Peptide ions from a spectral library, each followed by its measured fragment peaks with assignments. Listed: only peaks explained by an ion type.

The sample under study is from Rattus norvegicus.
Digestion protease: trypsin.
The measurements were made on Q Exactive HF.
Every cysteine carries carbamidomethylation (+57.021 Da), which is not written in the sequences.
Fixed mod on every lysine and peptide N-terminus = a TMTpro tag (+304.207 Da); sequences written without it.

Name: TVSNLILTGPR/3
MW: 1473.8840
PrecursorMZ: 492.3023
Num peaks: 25
158.092 3 y1-NH3
175.119 9 y1
202.082 4 int. SN
255.145 15 y2-NH3
305.215 10 whole tag
312.167 15 y3-NH3
329.193 13 y3
406.262 35 b1
413.214 7 y4-NH3
430.241 34 y4
477.335 4 a2
487.320 6 b2-H2O
505.331 33 b2
525.315 5 y5-H2O
526.298 3 y5-NH3
543.325 94 y5
574.352 22 b3-H2O
592.363 21 b3
656.409 40 y6
678.410 13 a4
688.395 13 b4-H2O
706.406 100 b4
769.494 3 y7
791.494 10 a5
819.490 32 b5
Assignment confidence: secure, 99%

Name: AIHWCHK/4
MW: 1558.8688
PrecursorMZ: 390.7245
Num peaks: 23
110.071 100 H immonium
159.092 16 W immonium
251.150 3 int. IH
270.102 2 int. CH-CO
296.151 5 int. HW-CO
298.097 3 int. CH
305.214 25 whole tag
319.122 1 int. WC-CO
324.146 6 int. HW
347.117 2 int. WC
348.257 11 a1
374.708 3 y3^2
376.251 52 b1
451.320 32 y1
461.341 5 a2
467.748 2 y4^2
484.176 3 int. HWC
489.336 35 b2
588.379 23 y2
598.399 3 a3
626.394 19 b3
748.408 7 y3
812.473 2 b4
Assignment confidence: secure, 99%

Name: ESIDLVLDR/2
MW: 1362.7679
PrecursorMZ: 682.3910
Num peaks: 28
112.087 1 R-NH3 immonium
158.092 3 y1-NH3
175.119 34 y1
273.119 4 y2-NH3
290.146 2 y2
305.214 1 whole tag
316.150 1 int. SID
328.186 1 int. DLV
386.203 4 y3-NH3
403.230 2 y3
406.262 1 a1
429.234 1 int. SIDL
434.257 5 b1
502.298 2 y4
521.289 3 b2
615.382 36 y5
634.373 2 b3
673.386 2 prec-H2O^2
713.382 2 y6-NH3
730.410 2 y6
749.400 25 b4
843.492 2 y7
862.484 15 b5
930.525 11 y8
961.552 8 b6
1074.637 2 b7
1189.656 7 b8
1363.775 100 prec
Assignment confidence: secure, 99%